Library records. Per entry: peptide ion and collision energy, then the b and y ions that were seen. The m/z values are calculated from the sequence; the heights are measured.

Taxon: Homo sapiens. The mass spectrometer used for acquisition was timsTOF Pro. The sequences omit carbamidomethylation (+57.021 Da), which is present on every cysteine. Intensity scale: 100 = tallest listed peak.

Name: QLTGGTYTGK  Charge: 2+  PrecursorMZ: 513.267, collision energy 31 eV
305.182 100 y3
468.245 18 y4
626.314 77 y6
683.336 43 y7
784.384 52 y8
897.468 54 y9

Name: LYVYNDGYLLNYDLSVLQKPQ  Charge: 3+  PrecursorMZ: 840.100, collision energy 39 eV
244.129 64 y2
277.155 39 b2
372.224 54 y3
376.223 56 b3
500.283 95 y4
539.286 65 b4
613.367 83 y5
653.329 55 b5
709.388 8 y12²⁺
712.435 82 y6
768.356 76 b6
799.467 100 y7
825.378 22 b7
912.551 46 y8
988.441 55 b8
1027.578 85 y9
1101.525 51 b9
1190.642 33 y10
1214.609 30 b10
1304.684 54 y11

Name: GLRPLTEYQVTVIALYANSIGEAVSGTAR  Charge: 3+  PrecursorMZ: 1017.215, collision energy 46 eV
404.225 53 y4
465.756 100 b8²⁺
491.257 35 y5
524.275 39 y11²⁺
579.319 54 b10²⁺
590.326 30 y6
629.843 52 b11²⁺
661.363 67 y7
679.377 54 b12²⁺
698.347 58 y14²⁺
735.919 53 b13²⁺
767.441 40 b7
771.438 79 b14²⁺
790.405 40 y8
827.980 50 b15²⁺
847.427 60 y9
909.512 51 b16²⁺
930.504 49 b8
945.030 54 b17²⁺
960.511 38 y10
1047.543 30 y11
1058.563 24 b9
1157.631 53 b10
1161.586 43 y12
1230.660 52 b23²⁺
1232.623 38 y13
1258.679 21 b11
1357.747 23 b12
1395.686 29 y14
1579.807 31 y16

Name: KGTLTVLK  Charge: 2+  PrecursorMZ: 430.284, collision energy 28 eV
260.197 12 y2
287.171 43 b3
359.265 26 y3
400.255 39 b4
460.313 26 y4
501.303 70 b5
573.397 36 y5
600.372 49 b6
674.445 26 y6
713.456 100 b7
731.466 33 y7

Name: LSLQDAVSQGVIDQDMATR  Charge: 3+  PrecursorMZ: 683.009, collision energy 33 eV
347.204 60 y3
478.244 44 y4
557.293 42 b5
593.271 41 y5
628.330 48 b6
660.814 57 y12²⁺
721.330 100 y6
727.398 90 b7
814.430 32 b8
836.357 38 y7
942.489 48 b9
949.441 26 y8
967.468 59 y18²⁺
999.511 40 b10
1048.509 50 y9
1098.579 29 b11
1105.531 23 y10
1320.621 6 y12
1605.754 48 y15

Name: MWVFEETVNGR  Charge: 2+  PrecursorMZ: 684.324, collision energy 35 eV
318.127 63 b2
417.195 42 b3
445.252 20 y4
546.299 36 y5
564.264 32 b4
675.342 58 y6
693.307 47 b5
804.385 61 y7
923.397 31 b7
951.453 89 y8
1022.465 14 b8
1050.521 100 y9